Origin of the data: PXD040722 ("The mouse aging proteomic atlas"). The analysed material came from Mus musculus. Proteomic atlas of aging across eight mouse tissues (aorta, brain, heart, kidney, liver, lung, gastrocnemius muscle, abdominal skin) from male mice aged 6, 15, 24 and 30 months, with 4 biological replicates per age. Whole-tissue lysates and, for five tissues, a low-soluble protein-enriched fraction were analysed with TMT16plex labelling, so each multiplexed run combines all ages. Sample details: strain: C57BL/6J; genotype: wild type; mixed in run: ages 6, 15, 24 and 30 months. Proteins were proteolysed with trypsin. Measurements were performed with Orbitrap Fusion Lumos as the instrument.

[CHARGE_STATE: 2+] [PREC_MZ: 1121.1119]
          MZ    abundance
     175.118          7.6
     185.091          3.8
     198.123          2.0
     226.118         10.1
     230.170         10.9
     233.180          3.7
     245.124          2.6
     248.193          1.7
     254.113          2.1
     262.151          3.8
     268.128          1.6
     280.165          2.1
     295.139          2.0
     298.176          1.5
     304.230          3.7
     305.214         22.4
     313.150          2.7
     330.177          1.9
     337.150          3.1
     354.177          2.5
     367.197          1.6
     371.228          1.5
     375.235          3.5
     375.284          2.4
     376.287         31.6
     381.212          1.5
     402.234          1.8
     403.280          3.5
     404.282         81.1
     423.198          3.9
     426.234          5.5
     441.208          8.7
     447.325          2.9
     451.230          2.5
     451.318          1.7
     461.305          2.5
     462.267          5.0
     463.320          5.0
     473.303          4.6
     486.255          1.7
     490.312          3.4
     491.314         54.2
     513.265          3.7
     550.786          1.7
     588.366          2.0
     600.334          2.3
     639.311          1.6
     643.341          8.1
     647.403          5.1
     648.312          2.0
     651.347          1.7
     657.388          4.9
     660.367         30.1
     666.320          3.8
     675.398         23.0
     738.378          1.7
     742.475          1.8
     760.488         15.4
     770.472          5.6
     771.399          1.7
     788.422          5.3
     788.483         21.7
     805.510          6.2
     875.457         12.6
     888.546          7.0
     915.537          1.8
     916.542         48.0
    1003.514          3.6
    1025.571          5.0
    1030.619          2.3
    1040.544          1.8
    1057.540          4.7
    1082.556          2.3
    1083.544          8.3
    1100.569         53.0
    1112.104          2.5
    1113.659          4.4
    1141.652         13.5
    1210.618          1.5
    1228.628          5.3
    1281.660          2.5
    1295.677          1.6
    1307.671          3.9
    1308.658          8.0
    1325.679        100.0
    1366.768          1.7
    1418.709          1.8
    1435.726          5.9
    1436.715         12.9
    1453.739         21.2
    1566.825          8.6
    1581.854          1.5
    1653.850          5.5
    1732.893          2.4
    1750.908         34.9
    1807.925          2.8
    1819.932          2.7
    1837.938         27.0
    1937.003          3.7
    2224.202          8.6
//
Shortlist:
- [TMTpro]-VSPSIQPQPQSQPTSLSR: 99%
Modified residues: a TMTpro tag on the N-terminus; Share of listed intensity explained: 88%; Cleavages seen: 16 of 17; Source protein: Tensin-1 (Tns1, E9Q0S6); Species: Mus musculus; Precursor neutral mass: 2240.209 Da; Order not fixed by the main ion series: P13-T14
Peak labels: {"175.118": "y1 +R", "262.151": "y2 +S", "375.235": "y3 +L", "462.267": "y4 +S", "660.367": "y6 +PT", "788.422": "y7 +Q", "875.457": "y8 +S", "1003.514": "y9 +Q", "1100.569": "y10 +P", "550.786": "y10(2+)", "1228.628": "y11 +Q", "1325.679": "y12 +P", "1453.739": "y13 +Q", "1566.825": "y14 +I", "1653.850": "y15 +S", "1750.908": "y16 +P", "1837.938": "y17 +S", "404.282": "b1 +[TMTpro]-V", "491.314": "b2 +S", "588.366": "b3 +P", "675.398": "b4 +S", "788.483": "b5 +I", "916.542": "b6 +Q", "1141.652": "b8 +PQ", "1366.768": "b10 +PQ", "1581.854": "b12 +SQ", "245.124": "y2-17", "643.341": "y6-17", "771.399": "y7-17", "1082.556": "y10-18", "1083.544": "y10-17", "1210.618": "y11-18", "1307.671": "y12-18", "1308.658": "y12-17", "1435.726": "y13-18", "1436.715": "y13-17", "1732.893": "y16-18", "1819.932": "y17-18", "473.303": "b2-18", "657.388": "b4-18", "770.472": "b5-18", "376.287": "a1", "463.320": "a2", "647.403": "a4", "760.488": "a5", "888.546": "a6", "1113.659": "a8", "1112.104": "precursor-18(2+)", "185.091": "internal SP", "198.123": "internal QP-28", "226.118": "internal QP", "280.165": "internal PSI-18", "295.139": "internal PQS-18", "298.176": "internal PSI", "313.150": "internal PQS", "354.177": "internal QPQ", "426.234": "internal PSIQ", "441.208": "internal QPQS", "451.230": "internal QPQP", "486.255": "internal PTSLS", "639.311": "internal PQSQPT", "651.347": "internal PSIQPQ", "666.320": "internal PQPQSQ", "305.214": "tag ion"}